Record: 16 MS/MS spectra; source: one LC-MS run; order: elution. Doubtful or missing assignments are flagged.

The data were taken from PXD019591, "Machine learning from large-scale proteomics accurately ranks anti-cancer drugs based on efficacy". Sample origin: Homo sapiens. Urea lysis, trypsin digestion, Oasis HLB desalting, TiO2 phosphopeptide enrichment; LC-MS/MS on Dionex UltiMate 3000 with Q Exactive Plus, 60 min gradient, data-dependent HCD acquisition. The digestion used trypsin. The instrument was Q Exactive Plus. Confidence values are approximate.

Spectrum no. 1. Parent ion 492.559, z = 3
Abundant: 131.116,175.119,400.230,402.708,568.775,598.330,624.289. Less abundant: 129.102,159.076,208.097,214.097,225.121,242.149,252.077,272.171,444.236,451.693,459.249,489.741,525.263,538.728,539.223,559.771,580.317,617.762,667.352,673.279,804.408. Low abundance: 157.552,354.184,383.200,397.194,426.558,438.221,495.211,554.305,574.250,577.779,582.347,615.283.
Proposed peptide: LQSASSHS[Phospho]PTPQR
ID confidence: almost certain
From protein: Dynamin-2 (DNM2, P50570)
Explained peaks: 598.330 (y5+), 568.775 (y11-H3PO4++), 402.708 (y7-H3PO4++), 400.230 (y3+), 175.119 (y1+), 667.352 (y6-H3PO4+), 225.121 (b2-NH3+), 617.762 (y11++), 242.149 (b2+), 489.741 (b10-H3PO4++), 804.408 (y7-H3PO4+), 451.693 (y7++), 538.728 (b10++), 580.317 (y5-H2O+), 673.279 (y12-NH3++), 525.263 (y10-H3PO4++), 159.076 (internal-SA), 574.250 (y10++), 383.200 (y3-NH3+), 495.211 (y8++)

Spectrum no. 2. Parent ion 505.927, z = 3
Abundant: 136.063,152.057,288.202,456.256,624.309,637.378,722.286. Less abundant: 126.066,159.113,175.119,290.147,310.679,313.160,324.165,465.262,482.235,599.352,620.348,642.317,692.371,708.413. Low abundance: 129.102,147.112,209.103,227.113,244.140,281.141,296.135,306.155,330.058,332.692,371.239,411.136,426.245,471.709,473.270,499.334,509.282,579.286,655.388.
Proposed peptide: SVHASPLASS[Phospho]PVRK
ID confidence: more likely than not
Other possibilities: SVHASPLAS[Phospho]SPVRK - less likely
The doubt is over which residue is modified.
Explained peaks (first sequence): 482.235 (b5+), 290.147 (b6++), 159.113 (a2+), 692.371 (b7+), 324.165 (b3+), 499.334 (y4+), 655.388 (y6-H3PO4+), 129.102 (y1-H2O+), 473.270 (parent-H3PO4+++), 579.286 (b6+), 306.155 (b3-H2O+), 281.141 (b6-H2O++), 147.112 (y1+)

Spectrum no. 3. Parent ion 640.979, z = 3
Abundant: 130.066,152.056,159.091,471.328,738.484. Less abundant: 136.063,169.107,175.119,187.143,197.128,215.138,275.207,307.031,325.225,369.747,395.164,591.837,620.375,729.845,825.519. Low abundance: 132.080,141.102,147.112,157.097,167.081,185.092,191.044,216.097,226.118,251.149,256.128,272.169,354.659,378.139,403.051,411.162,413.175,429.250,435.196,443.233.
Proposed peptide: QSQS[Phospho]PSTNWSPAVPVKK
ID confidence: highly likely
From protein: Serine/arginine repetitive matrix protein 1 (SRRM1, Q8IYB3)
Explained peaks: 738.484 (y7+), 471.328 (y4+), 159.091 (immonium W), 369.747 (y7++), 325.225 (internal-PVK), 825.519 (y8+), 275.207 (y2+), 147.112 (y1+), 216.097 (b2+), 413.175 (b4-H3PO4+), 256.128 (internal-SPA)

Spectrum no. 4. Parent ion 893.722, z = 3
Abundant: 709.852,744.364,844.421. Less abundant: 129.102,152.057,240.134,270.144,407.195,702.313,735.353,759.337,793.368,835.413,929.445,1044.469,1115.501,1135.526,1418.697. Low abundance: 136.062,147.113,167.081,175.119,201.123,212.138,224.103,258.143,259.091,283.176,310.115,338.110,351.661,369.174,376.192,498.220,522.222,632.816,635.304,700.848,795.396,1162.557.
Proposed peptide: S[Phospho]GLEEPGKDGDGQTLAN[Deamidated]GLGPGGDSNR
ID confidence: highly likely
From protein: Liprin-alpha-3 (PPFIA3, O75145)
Explained peaks: 759.337 (y8+), 1044.469 (y11+), 929.445 (y10+), 1115.501 (y12+), 702.313 (y7+), 240.134 (b3-H3PO4+), 338.110 (b3+), 376.192 (y3+), 498.220 (b5-H3PO4+), 369.174 (b4-H3PO4+), 283.176 (internal-PGK), 351.661 (y7++), 175.119 (y1+), 310.115 (a3+)

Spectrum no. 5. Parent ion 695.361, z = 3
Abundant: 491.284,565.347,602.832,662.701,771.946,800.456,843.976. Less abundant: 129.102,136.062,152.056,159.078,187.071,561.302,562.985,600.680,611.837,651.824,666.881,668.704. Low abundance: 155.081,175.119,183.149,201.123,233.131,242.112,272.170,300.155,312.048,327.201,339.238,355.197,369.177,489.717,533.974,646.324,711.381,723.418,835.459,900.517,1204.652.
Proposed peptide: GELSGPLKPGS[Phospho]PYRPPVPR
ID confidence: almost certain
From protein: Genetic suppressor element 1 (GSE1, Q14687)
Explained peaks: 602.832 (y11-H3PO4++), 491.284 (y8++), 662.701 (parent-H3PO4+++), 843.976 (y16-H3PO4++), 800.456 (y15-H3PO4++), 771.946 (y14-H3PO4++), 565.347 (y5+), 666.881 (y12-H3PO4++), 187.071 (b2+), 651.824 (y11++), 159.078 (a2+), 1204.652 (y11-H3PO4+), 711.381 (b14-H3PO4++), 355.197 (internal-LSGP), 339.238 (internal-PLK), 175.119 (y1+), 369.177 (b4-H2O+), 300.155 (b3+), 155.081 (internal-GP), 723.418 (y13-H3PO4++), 900.517 (y17-H3PO4++), 242.112 (internal-SGP), 272.170 (y2+), 201.123 (internal-LS)

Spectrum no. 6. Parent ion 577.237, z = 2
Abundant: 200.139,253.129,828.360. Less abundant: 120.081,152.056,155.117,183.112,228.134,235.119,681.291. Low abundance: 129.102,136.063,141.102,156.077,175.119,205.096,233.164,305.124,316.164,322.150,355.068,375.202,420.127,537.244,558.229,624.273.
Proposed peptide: NIFGSSQS[Phospho]PH
ID confidence: almost certain
From protein: Ras-related protein Rab-44 (RAB44, Q7Z6P3)
Explained peaks: 200.139 (a2+), 828.360 (y8-H3PO4+), 253.129 (y2+), 681.291 (y7-H3PO4+), 228.134 (b2+), 120.081 (immonium F), 235.119 (y2-H2O+), 624.273 (y6-H3PO4+), 322.150 (y3-H3PO4+), 375.202 (b3+), 156.077 (y1+), 537.244 (y5-H3PO4+), 420.127 (y3+), 205.096 (internal-FG)

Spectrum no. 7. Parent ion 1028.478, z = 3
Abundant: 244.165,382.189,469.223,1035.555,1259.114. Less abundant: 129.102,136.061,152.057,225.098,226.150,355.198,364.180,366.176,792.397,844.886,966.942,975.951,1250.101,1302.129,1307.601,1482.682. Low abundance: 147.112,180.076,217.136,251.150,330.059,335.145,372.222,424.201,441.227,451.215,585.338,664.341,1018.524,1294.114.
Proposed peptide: MIHSPQMSQFQSLTHQS[Phospho]PPQQNVQPK
ID confidence: more likely than not
Other possibilities: MIHSPQMSQFQS[Phospho]LTHQSPPQQNVQPK - less likely; MIHSPQMS[Phospho]QFQSLTHQSPPQQNVQPK - less likely; MIHSPQMSQFQSLT[Phospho]HQSPPQQNVQPK - less likely
The doubt is over which residue is modified.
From protein: Bromodomain-containing protein 4 (BRD4, O60885)
Explained peaks (first sequence): 1035.555 (y9+), 382.189 (b3+), 1259.114 (y22-H3PO4++), 244.165 (y2+), 469.223 (b4+), 225.098 (internal-HS), 975.951 (b17-H3PO4++), 364.180 (b3-H2O+), 355.198 (y3-NH3+), 129.102 (y1-H2O+), 217.136 (a2+), 664.341 (internal-PPQQNV), 1018.524 (y9-NH3+), 441.227 (a4+), 451.215 (b4-H2O+), 372.222 (y3+), 147.112 (y1+), 585.338 (y5+), 251.150 (internal-IH)

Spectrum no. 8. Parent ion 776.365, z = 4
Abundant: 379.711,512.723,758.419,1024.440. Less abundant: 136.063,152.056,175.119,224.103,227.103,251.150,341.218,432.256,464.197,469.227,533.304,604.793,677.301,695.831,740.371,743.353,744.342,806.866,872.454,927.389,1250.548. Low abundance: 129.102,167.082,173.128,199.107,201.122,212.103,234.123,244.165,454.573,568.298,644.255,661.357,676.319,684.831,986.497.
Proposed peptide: S[Phospho]PGSNSKVPEIEVTVEGPNNNNPQTSAVR selected as M+1
ID confidence: more likely than not
Other possibilities: SPGSN[Deamidated]SKVPEIEVT[Phospho]VEGPNNNNPQTSAVR - less likely
Explained peaks (first sequence): 758.419 (y7+), 379.711 (y7++), 872.454 (y8+), 533.304 (y5+), 175.119 (y1+), 744.342 (b14-H2O++), 432.256 (y4+), 224.103 (b3-H3PO4+), 469.227 (internal-PEIE), 986.497 (y9+), 684.831 (y13++), 167.082 (b2-H3PO4+), 676.319 (y13-NH3++), 661.357 (y6+), 568.298 (internal-PEIEV)

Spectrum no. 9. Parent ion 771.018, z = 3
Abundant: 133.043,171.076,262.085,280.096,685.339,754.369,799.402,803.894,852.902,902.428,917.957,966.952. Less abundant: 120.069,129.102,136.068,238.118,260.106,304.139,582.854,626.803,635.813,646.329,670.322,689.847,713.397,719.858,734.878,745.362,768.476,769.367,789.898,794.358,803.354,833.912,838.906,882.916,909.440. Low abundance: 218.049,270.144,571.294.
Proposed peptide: APS[Phospho]PHVVQENLHSEVVEVC[Carbamidomethyl]T
ID confidence: highly likely
From protein: E3 ubiquitin-protein ligase MYCBP2 (MYCBP2, O75592)
Explained peaks: 852.902 (b15++), 917.957 (b17-H3PO4++), 280.096 (y2+), 803.894 (b15-H3PO4++), 966.952 (b17++), 133.043 (immonium C(cam)), 754.369 (b14-H3PO4++), 902.428 (b16++), 262.085 (y2-H2O+), 803.354 (b14++), 794.358 (b14-H2O++), 689.847 (b13-H3PO4++), 238.118 (b3-H3PO4+), 646.329 (b12-H3PO4++), 260.106 (internal-VC[Carbamidomethyl]), 571.294 (b6-H3PO4+)

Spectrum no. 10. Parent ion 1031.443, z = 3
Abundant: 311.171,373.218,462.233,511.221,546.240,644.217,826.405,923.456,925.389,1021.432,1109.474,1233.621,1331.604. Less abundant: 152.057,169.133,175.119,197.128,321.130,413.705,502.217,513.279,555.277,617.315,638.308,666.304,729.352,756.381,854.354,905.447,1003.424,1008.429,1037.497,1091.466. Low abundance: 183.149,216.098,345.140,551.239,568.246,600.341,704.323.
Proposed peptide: HGGS[Phospho]PQPLATT[Phospho]PLSQEPVNPPSEAS[Phospho]PTR
ID confidence: about even
Other possibilities: HGGS[Phospho]PQPLATTPLS[Phospho]QEPVNPPSEAS[Phospho]PTR - less likely; HGGS[Phospho]PQPLAT[Phospho]TPLSQEPVNPPSEAS[Phospho]PTR - less likely
The doubt is over which residue is modified.
From protein: Serine/arginine repetitive matrix protein 2 (SRRM2, Q9UQ35)
Explained peaks (first sequence): 511.221 (y9++), 923.456 (y9-H3PO4+), 1021.432 (y9+), 462.233 (y9-H3PO4++), 1233.621 (y12-H3PO4+), 1331.604 (y12+), 546.240 (b6-H3PO4+), 311.171 (internal-PVN), 925.389 (b9+), 373.218 (y3+), 826.405 (y8-H3PO4+), 644.217 (b6+), 1109.474 (b11-H3PO4+), 854.354 (b8+), 1037.497 (y10-H3PO4+), 169.133 (internal-PV-CO), 321.130 (b4-H3PO4+), 666.304 (y12++), 197.128 (internal-PV), 756.381 (b8-H3PO4+), 729.352 (y7-H3PO4+), 617.315 (y12-H3PO4++), 513.279 (y5-H3PO4+), 175.119 (y1+), 1008.429 (b10-H2O+), 1003.424 (y9-H2O+), 413.705 (y8-H3PO4++), 555.277 (internal-PLSQE), 502.217 (y9-H2O++), 216.098 (internal-SQ), 345.140 (internal-SQE), 568.246 (y10++)

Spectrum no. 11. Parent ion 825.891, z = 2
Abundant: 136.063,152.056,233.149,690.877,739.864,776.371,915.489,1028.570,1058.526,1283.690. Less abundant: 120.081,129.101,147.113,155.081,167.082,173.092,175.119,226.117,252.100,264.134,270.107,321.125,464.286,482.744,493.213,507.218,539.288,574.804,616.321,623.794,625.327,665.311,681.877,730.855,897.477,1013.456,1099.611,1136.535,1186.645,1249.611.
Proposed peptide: DGPPSALGSRES[Phospho]LATL
ID confidence: about even
Other possibilities: DGPPSALGS[Phospho]RESLATL - less likely
The doubt is over which residue is modified.
From protein: RAS protein activator like-3 (RASAL3, Q86YV0)
Explained peaks (first sequence): 690.877 (y14-H3PO4++), 1283.690 (y13-H3PO4+), 915.489 (y9-H3PO4+), 1028.570 (y10-H3PO4+), 233.149 (y2+), 739.864 (y14++), 270.107 (b3+), 1013.456 (y9+), 1099.611 (y11-H3PO4+), 1186.645 (y12-H3PO4+), 173.092 (internal-AT), 1136.535 (b12-H3PO4+), 1249.611 (b13-H3PO4+), 155.081 (internal-GP), 252.100 (b3-H2O+), 507.218 (b6-H2O+), 730.855 (y14-H2O++)

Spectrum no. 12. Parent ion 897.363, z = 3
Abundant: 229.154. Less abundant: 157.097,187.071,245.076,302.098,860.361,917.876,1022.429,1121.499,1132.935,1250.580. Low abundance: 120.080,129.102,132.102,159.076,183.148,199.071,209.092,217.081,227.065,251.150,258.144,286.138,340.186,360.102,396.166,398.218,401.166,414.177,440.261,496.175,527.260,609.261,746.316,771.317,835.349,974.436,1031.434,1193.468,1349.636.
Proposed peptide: VGEDEDGS[Phospho]DEEVVHNEDIHFEPI
ID confidence: highly likely
From protein: E3 SUMO-protein ligase RanBP2 (RANBP2, P49792)
Explained peaks: 229.154 (y2+), 157.097 (b2+), 245.076 (internal-ED), 187.071 (internal-GE), 302.098 (internal-GED), 1250.580 (y10+), 132.102 (y1+), 401.166 (b4+), 1349.636 (y11+), 527.260 (internal-IHFE), 286.138 (b3+), 974.436 (y17-H3PO4++), 396.166 (internal-HFE-H2O), 414.177 (internal-HFE), 251.150 (internal-IH), 227.065 (internal-ED-H2O), 398.218 (internal-IHF), 496.175 (internal-HNED), 159.076 (internal-GE-CO), 360.102 (internal-DED), 129.102 (a2+), 120.080 (immonium F), 340.186 (y3-H2O+), 217.081 (internal-ED-CO), 258.144 (a3+)

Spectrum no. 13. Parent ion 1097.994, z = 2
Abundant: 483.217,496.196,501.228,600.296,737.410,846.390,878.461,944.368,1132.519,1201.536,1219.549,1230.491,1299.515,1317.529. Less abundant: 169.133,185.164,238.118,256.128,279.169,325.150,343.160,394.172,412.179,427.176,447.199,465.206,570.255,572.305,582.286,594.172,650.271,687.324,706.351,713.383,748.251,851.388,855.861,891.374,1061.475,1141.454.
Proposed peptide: SMAHS[Phospho]PGPVSQASPGTSSAVLF
ID confidence: highly likely
From protein: [F-actin]-monooxygenase MICAL1 (MICAL1, Q8TDZ2)
Explained peaks: 1299.515 (b13-H2O+), 1219.549 (b13-H3PO4+), 878.461 (y9+), 1230.491 (b12+), 944.368 (b9+), 846.390 (b9-H3PO4+), 1317.529 (b13+), 1132.519 (b12-H3PO4+), 501.228 (internal-PGTSSA), 496.196 (b5-H3PO4+), 256.128 (internal-ASP), 343.160 (internal-SPGT), 238.118 (internal-ASP-H2O), 279.169 (y2+), 748.251 (b7+), 1141.454 (b11-H2O+), 594.172 (b5+), 650.271 (b7-H3PO4+), 1061.475 (b11-H3PO4+), 427.176 (b4+)

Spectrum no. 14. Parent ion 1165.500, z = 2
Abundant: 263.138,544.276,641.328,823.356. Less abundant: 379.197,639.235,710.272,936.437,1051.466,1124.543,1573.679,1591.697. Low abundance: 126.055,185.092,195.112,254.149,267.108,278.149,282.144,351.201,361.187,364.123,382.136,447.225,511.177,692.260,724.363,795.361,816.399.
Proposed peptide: HEDEQALLDQNSQT[Phospho]PPPSPF
ID confidence: about even
Other possibilities: HEDEQALLDQNS[Phospho]QTPPPSPF - about even
The doubt is over which residue is modified.
From protein: E3 ubiquitin-protein ligase MYCBP2 (MYCBP2, O75592)
Explained peaks (first sequence): 641.328 (y6+), 544.276 (y5+), 263.138 (y2+), 823.356 (b7+), 1591.697 (b14-H3PO4+), 936.437 (b8+), 710.272 (b6+), 1051.466 (b9+), 379.197 (internal-PPPS), 639.235 (b5+), 724.363 (y7-H3PO4+), 282.144 (internal-PPS), 447.225 (y4+), 795.361 (a7+), 511.177 (b4+), 195.112 (internal-PP), 382.136 (b3+), 267.108 (b2+), 364.123 (b3-H2O+), 692.260 (b6-H2O+), 185.092 (internal-PS)

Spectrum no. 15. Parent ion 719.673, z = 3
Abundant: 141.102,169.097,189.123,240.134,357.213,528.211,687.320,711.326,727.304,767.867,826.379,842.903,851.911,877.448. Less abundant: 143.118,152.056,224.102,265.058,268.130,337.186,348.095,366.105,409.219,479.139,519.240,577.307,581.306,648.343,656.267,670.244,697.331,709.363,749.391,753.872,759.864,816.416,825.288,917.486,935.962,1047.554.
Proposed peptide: S[Phospho]PTMEQAVQTASAHLPAPAAV
ID confidence: almost certain
From protein: Protein LSM14 homolog A (LSM14A, Q8ND56)
Explained peaks: 851.911 (b17-H3PO4++), 169.097 (internal-PA), 711.326 (b14-H3PO4++), 189.123 (y2+), 767.867 (b15-H3PO4++), 727.304 (b7-H3PO4+), 357.213 (y4+), 240.134 (internal-APA), 826.379 (b8-H3PO4+), 141.102 (internal-PA-CO), 528.211 (b5-H3PO4+), 348.095 (b3-H2O+), 656.267 (b6-H3PO4+), 935.962 (b19-H3PO4++), 268.130 (b3-H3PO4+), 337.186 (internal-PAPA), 265.058 (b2+), 479.139 (b4-H2O+), 409.219 (internal-SAHL), 825.288 (b7+), 366.105 (b3+)

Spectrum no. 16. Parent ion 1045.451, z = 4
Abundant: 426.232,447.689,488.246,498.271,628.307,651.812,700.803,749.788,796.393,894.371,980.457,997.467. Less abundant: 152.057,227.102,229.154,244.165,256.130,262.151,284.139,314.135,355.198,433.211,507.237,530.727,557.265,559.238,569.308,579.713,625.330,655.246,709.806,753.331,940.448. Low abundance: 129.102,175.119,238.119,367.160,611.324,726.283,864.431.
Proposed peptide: QSHFPETLGPPSASS[Phospho]PESPVLAASPEPWGPS[Phospho]PAAS[Phospho]PESR
ID confidence: less likely
Other possibilities: QSHFPETLGPPSASSPES[Phospho]PVLAASPEPWGPS[Phospho]PAAS[Phospho]PESR - less likely; QSHFPETLGPPSASSPESPVLAAS[Phospho]PEPWGPS[Phospho]PAAS[Phospho]PESR - less likely; QSHFPETLGPPSAS[Phospho]SPESPVLAASPEPWGPS[Phospho]PAAS[Phospho]PESR - less likely
The doubt is over which residue is modified.
Explained peaks (first sequence): 700.803 (y13-H3PO4++), 488.246 (y4+), 894.371 (y8+), 997.467 (b9+), 749.788 (y13++), 796.393 (y8-H3PO4+), 628.307 (y6-H3PO4+), 980.457 (b9-NH3+), 447.689 (y8++), 262.151 (y2+), 557.265 (y5-H3PO4+), 256.130 (internal-PSA), 655.246 (y5+), 940.448 (b8+), 559.238 (y11-H3PO4++), 227.102 (internal-PE), 284.139 (internal-PW), 530.727 (y10-H3PO4++), 314.135 (internal-PES), 579.713 (y10++), 726.283 (y6+), 238.119 (internal-PSA-H2O), 175.119 (y1+)